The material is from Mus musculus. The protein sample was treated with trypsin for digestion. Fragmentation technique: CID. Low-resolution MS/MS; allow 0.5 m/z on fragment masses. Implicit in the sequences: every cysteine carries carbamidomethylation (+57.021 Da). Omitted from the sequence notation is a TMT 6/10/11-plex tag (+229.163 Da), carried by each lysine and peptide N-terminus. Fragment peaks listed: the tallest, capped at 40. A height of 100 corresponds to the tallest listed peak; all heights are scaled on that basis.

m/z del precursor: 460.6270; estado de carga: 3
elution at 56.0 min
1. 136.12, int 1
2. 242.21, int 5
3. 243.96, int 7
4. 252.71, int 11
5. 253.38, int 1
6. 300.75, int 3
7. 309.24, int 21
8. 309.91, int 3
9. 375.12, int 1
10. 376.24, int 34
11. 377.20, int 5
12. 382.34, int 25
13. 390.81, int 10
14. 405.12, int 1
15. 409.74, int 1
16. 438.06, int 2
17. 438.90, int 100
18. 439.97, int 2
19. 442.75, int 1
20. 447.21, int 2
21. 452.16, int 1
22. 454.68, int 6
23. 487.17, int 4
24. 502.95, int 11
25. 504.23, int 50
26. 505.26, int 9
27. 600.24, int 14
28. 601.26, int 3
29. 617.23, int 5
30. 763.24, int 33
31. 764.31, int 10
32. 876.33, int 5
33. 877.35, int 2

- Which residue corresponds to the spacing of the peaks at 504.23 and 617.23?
  They sit 113.00 apart, and that matches leucine or isoleucine (L/I) (residue mass 113.08).

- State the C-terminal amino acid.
  The residue is lysine (K).

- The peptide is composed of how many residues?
  It contains 8 residues.

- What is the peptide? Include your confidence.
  {"GTVLYLQK": "very strong"}

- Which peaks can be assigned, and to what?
  376.24 (y1) | 504.23 (y2) | 252.71 (y2²⁺) | 617.23 (y3) | 309.24 (y3²⁺) | 390.81 (y4²⁺) | 447.21 (y5²⁺) | 600.24 (b4) | 300.75 (b4²⁺) | 763.24 (b5) | 382.34 (b5²⁺) | 876.33 (b6) | 438.90 (b6²⁺) | 502.95 (b7²⁺) | 454.68 (parent-H2O³⁺) | 377.20 (y1 13C) | 505.26 (y2 13C) | 601.26 (b4 13C) | 764.31 (b5 13C) | 877.35 (b6 13C)

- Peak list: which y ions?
  y1, y2, y3, y4 and y5.

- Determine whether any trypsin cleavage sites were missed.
  No missed sites.